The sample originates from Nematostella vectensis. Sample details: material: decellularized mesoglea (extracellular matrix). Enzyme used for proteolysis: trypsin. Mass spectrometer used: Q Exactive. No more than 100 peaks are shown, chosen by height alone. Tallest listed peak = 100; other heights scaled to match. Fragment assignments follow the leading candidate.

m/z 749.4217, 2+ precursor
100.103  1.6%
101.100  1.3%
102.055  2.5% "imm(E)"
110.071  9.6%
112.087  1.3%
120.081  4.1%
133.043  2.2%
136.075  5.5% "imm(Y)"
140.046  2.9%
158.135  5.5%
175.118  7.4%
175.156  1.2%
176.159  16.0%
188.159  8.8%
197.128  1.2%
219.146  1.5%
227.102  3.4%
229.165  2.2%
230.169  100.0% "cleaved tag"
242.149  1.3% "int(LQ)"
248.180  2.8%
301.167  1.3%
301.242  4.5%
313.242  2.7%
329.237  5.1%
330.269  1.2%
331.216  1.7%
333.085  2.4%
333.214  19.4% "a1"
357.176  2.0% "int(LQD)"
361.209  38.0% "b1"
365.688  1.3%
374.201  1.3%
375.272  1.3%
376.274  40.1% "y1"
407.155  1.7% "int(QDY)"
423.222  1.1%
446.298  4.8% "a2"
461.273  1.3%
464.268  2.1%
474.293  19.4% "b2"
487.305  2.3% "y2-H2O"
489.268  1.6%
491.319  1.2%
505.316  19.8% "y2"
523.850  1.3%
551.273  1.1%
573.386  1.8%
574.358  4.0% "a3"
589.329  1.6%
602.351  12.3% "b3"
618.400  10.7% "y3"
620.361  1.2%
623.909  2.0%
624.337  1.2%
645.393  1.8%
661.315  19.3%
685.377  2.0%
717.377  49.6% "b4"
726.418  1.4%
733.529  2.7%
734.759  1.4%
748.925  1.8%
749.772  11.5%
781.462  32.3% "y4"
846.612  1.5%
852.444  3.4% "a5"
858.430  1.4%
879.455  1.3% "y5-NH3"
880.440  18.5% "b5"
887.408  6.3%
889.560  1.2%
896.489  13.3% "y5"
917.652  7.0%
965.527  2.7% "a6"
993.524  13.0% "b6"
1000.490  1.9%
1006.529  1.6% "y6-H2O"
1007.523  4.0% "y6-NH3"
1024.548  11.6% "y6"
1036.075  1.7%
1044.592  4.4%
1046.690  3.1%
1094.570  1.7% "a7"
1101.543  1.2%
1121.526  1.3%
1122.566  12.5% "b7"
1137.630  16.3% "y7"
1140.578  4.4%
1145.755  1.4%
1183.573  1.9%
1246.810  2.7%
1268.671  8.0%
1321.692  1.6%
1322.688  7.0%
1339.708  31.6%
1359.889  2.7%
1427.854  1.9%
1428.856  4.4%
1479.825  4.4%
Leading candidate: (+229.16)-MLQDYIEK(+229.16)
Est. probability: 99%
Modified residues: a TMT 6/10/11-plex tag on the N-terminus and a TMT 6/10/11-plex tag on K8 | Formula: C62[13C]8H114N12[15N]2O19S | Calculated monoisotopic mass: 1496.8314 Da | Precursor error: -1.7 ppm | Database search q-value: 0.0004 | Residues whose order the peaks leave open: none